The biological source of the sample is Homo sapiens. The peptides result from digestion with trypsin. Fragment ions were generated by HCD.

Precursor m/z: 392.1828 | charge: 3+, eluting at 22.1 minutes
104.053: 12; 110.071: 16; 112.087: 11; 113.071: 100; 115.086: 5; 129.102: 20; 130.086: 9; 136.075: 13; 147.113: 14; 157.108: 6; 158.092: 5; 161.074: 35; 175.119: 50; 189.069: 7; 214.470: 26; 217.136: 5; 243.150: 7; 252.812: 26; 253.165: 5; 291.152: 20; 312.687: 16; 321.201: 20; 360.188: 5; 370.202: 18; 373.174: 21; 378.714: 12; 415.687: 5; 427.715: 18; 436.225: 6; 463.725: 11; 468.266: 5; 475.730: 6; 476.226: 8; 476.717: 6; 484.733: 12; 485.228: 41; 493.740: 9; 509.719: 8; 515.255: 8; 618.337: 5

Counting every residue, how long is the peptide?
10 residues long.

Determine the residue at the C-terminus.
Arginine (R).

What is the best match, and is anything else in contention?
GMDDDRGPRR - 99%

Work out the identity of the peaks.
175.12 y1
485.23 y8-NH3++
161.07 a2
373.17 y9+++
321.20 y5++
291.15 y7+++
427.72 y7-NH3++
370.20 y6-NH3++
312.69 y5-NH3++
378.71 y6++
104.05 imm M
484.73 y8-H2O++
112.09 imm R-NH3
493.74 y8++
243.15 y4++
189.07 b2
436.23 y7++
157.11 y1-H2O
158.09 y1-NH3
468.27 y4-NH3